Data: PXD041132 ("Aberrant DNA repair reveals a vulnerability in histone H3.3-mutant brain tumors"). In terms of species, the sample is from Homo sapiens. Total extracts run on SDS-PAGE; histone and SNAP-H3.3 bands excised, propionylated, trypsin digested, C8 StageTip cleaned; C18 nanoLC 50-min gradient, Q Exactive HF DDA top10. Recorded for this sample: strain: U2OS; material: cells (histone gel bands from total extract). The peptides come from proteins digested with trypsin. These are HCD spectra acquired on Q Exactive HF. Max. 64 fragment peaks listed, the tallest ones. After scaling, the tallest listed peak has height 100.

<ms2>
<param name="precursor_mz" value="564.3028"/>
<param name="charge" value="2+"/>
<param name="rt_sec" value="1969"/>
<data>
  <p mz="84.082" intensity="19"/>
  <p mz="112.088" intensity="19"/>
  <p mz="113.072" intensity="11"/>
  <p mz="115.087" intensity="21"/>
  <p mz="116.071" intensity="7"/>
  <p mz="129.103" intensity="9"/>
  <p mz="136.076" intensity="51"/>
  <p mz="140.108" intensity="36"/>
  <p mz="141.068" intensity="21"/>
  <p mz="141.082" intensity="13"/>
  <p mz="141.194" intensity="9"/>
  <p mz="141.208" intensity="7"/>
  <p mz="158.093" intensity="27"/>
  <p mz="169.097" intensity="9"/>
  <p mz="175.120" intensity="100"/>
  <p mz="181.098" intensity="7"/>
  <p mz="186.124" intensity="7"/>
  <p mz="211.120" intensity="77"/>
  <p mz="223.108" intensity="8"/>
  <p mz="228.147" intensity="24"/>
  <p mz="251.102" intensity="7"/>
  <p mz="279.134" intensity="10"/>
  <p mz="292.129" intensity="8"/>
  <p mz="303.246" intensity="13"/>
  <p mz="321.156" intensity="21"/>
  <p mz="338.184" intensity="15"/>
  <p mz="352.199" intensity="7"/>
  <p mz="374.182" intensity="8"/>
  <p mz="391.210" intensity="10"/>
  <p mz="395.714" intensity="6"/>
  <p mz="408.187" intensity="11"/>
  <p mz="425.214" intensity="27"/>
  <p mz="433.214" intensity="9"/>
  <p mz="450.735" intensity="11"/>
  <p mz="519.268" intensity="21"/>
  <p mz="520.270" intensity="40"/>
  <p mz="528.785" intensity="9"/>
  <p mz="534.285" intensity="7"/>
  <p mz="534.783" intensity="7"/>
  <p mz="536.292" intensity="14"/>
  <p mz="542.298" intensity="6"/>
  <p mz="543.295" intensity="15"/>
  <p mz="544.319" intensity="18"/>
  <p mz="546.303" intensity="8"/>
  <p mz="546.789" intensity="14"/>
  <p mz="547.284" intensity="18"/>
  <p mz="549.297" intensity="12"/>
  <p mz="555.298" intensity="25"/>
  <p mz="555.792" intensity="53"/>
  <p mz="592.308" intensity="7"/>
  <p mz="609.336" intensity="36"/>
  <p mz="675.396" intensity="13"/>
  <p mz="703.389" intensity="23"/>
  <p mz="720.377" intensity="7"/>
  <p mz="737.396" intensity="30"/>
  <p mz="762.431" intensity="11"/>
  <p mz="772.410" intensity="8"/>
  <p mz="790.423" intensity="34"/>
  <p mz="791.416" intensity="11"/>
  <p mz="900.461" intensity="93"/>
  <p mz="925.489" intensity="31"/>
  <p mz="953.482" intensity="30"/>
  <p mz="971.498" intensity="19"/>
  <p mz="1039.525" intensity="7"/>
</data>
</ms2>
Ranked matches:
* ARYQK(+56.03)SYR (confidence 0.90)
Modified residues: propionylation on K5; Elemental formula: C50H78N16O14; Precursor mass error: +2.4 ppm; Cleavages seen: 7 of 7; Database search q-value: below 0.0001; Taxon: Homo sapiens; Neutral mass: 1126.591 Da; Stretches of unproven order: none
Fragment assignments: imm R-NH3 112.088, imm Y 136.076, y1-NH3 158.093, y1 175.120, b2-NH3 211.120, int. SY-CO 223.108, b2 228.147, int. SY 251.102, int. YQ 292.129, y2-NH3 321.156, y2 338.184, b5++ 352.199, b3-NH3 374.182, b3 391.210, b6++ 395.714, y3-NH3 408.187, y3 425.214, y6++ 450.735, b4 519.268, y7-NH3++ 520.270, y7++ 528.785, precursor-H2O++ 555.298, precursor-NH3++ 555.792, y4-NH3 592.308, y4 609.336, a5 675.396, b5 703.389, y5 737.396, a6 762.431, b6-H2O 772.410, b6 790.423, y6 900.461, a7 925.489, b7 953.482, y7-NH3 1039.525